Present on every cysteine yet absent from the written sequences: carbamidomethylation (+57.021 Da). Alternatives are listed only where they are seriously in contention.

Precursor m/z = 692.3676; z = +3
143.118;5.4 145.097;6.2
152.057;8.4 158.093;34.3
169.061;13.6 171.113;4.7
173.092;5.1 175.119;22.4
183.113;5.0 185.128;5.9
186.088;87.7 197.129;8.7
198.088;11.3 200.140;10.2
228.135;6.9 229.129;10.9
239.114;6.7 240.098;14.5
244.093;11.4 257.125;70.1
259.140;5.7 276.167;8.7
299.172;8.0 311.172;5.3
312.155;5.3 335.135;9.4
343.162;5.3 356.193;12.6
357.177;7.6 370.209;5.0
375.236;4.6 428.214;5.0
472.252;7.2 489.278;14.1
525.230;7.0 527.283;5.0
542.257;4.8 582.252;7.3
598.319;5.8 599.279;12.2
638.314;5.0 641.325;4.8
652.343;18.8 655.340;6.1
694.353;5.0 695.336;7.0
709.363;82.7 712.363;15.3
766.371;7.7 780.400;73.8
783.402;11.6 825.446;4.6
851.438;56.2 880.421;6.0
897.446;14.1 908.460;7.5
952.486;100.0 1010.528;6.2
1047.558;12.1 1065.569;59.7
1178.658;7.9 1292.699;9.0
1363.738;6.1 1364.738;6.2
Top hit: NAAVGDALANILTAAGYNVTR
Probability correct: 99%
Modified residues: none
Mass error: +0.1 ppm
Matched intensity: 90%
Backbone bonds with an ion: 17 of 20
Protein match: Arginine--tRNA ligase (argS, Q932F6)
Species: Staphylococcus aureus
Neutral mass: 2074.081 Da
Order not fixed by the main ion series: N1-A2, G5-A7
Ions assigned: 143.12 (internal-AV-28) | 145.10 (internal-TA-28) | 158.09 (a2) | 169.06 (b2-17) | 171.11 (internal-AV) | 173.09 (internal-TA) | 175.12 (y1) | 185.13 (internal-AL) | 186.09 (b2) | 200.14 (internal-NI-28) | 228.14 (internal-NI) | 229.13 (a3) | 239.11 (b3-18) | 240.10 (b3-17) | 244.09 (internal-GDA) | 257.13 (b3) | 259.14 (y2-17) | 276.17 (y2) | 299.17 (internal-LAN) | 335.14 (internal-GYN) | 343.16 (internal-AVGD) | 356.19 (b4) | 357.18 (internal-GDAL) | 370.21 (internal-ALAN) | 375.24 (y3) | 472.25 (y4-17) | 489.28 (y4) | 582.25 (b7-17) | 599.28 (b7) | 652.34 (y5) | 694.35 (b8-18) | 695.34 (b8-17) | 709.36 (y6) | 712.36 (b8) | 766.37 (b9-17) | 780.40 (y7) | 783.40 (b9) | 851.44 (y8) | 880.42 (b10-17) | 897.45 (b10) | 952.49 (y9) | 1010.53 (b11) | 1047.56 (y10-18) | 1065.57 (y10) | 1178.66 (y11) | 1292.70 (y12) | 1363.74 (y13) | 1364.74 (y13 M+1)

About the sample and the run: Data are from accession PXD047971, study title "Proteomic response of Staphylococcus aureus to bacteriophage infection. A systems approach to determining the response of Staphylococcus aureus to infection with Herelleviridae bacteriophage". Organism of origin: Staphylococcus aureus. The proteins underwent trypsin digestion. MS instrument: Q Exactive HF.